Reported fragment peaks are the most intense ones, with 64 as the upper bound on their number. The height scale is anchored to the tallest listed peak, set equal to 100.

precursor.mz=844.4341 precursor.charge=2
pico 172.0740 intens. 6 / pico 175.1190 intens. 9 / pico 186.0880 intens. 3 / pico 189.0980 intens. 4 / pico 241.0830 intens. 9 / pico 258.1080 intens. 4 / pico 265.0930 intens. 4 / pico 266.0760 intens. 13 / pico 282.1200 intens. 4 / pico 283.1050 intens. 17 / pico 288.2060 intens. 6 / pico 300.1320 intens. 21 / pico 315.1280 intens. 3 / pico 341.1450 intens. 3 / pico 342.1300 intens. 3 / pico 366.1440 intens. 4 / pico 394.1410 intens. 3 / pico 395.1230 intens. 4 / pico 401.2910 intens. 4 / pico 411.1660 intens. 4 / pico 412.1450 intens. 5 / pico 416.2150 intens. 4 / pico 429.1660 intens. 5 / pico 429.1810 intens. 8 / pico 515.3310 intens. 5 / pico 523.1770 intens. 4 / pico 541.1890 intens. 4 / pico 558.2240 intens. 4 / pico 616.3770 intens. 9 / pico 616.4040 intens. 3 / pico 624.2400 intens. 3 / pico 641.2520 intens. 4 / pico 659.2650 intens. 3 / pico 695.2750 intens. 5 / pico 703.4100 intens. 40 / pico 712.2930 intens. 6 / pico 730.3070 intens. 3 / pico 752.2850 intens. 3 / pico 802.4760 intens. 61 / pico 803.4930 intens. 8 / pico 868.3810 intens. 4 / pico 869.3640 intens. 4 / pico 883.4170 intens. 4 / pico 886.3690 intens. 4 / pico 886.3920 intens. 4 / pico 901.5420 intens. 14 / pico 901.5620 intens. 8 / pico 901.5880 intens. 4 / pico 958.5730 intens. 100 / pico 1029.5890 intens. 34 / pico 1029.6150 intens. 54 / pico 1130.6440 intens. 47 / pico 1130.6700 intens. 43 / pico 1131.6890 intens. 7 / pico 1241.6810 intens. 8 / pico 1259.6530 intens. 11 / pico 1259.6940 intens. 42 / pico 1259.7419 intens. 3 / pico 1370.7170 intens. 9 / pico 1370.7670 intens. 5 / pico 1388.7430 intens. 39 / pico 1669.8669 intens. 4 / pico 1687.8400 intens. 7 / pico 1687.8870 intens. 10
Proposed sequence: NGQEETAGVVSTNLIR
Match confidence: firm, 99%
Runners-up: none found
Chemical formula: C69H118N22O27
Monoisotopic mass: 1686.8537 Da
Bonds covered: 14 of 15
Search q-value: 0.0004
From protein: HLA class II histocompatibility antigen, DP beta 1 chain (HLA-DPB1, P04440)
Neutral mass: 1686.854 Da
What each peak is: 175.1190 = y1, 288.2060 = y2, 401.2910 = y3, 515.3310 = y4, 616.3770 = y5, 703.4100 = y6, 802.4760 = y7, 901.5420 = y8, 958.5730 = y9, 1029.6150 = y10, 1130.6440 = y11, 1259.6940 = y12, 1388.7430 = y13, 172.0740 = b2, 300.1320 = b3, 429.1660 = b4, 558.2240 = b5, 659.2650 = b6, 730.3070 = b7, 886.3920 = b9, 1241.6810 = y12-H2O, 1370.7170 = y13-H2O, 282.1200 = b3-H2O, 283.1050 = b3-NH3, 411.1660 = b4-H2O, 412.1450 = b4-NH3, 541.1890 = b5-NH3, 641.2520 = b6-H2O, 712.2930 = b7-H2O, 868.3810 = b9-H2O, 869.3640 = b9-NH3, 186.0880 = int. GQ, 258.1080 = int. QE, 315.1280 = int. GQE, 416.2150 = int. STNL

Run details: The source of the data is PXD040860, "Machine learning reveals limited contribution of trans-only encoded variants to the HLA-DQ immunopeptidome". The sample material stems from Homo sapiens. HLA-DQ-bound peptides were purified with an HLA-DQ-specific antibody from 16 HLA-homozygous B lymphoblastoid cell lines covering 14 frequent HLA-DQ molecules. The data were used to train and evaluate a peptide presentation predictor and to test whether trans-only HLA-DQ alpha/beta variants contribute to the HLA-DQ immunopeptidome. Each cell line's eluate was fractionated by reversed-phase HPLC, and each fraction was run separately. Sample conditions: run type: fraction series; strain: IHW09090; material: HLA-homozygous B lymphoblastoid cells; medium: RPMI with 15% fetal bovine serum and sodium pyruvate; extract: HLA-DQ-bound peptides (SPVL3 antibody affinity eluate); fraction: RP-HPLC fraction 20. Enzyme field: none; sample not digested. Measurements were performed with TripleTOF 5600 as the instrument.